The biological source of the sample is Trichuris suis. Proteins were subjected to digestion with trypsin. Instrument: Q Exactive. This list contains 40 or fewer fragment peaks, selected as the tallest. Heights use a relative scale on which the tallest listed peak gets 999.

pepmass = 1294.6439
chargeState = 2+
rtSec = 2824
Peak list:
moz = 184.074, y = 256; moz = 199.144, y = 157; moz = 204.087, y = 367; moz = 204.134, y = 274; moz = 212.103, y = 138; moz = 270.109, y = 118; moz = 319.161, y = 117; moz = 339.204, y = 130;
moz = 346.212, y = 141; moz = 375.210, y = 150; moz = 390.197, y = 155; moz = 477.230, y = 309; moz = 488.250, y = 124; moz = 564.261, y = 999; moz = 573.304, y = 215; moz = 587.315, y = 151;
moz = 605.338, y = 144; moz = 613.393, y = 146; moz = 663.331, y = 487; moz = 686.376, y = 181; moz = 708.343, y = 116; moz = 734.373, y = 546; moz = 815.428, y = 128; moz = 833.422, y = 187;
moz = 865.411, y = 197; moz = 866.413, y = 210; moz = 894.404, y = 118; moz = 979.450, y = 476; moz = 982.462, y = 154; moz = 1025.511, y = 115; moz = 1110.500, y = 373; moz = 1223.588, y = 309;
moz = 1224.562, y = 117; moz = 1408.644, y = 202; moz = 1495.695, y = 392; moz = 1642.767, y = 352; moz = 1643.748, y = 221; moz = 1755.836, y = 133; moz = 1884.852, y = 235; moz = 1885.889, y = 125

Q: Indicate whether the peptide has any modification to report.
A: None.

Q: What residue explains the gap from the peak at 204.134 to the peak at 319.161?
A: Between the peaks lies a gap of 115.027, matching aspartate (D), for which the residue mass is 115.027.

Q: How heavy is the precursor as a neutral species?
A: 2587.273 Da. Working: subtract the proton mass 1.00728 from the m/z, then multiply by 2.

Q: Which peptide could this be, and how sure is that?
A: VVFTGSIELFSNALMNMAVSSADGK 99%

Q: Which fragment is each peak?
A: y2 204.134, y3 319.161, y4 390.197, y5 477.230, y6 564.261, y7 663.331, y8 734.373, y9 865.411, y10 979.450, y11 1110.500, y12 1223.588, y14 1408.644, y15 1495.695, y16 1642.767, y17 1755.836, y18 1884.852, b2 199.144, b3 346.212, b6-H2O 573.304, b7-H2O 686.376, b8-H2O 815.428, y9 M+1 866.413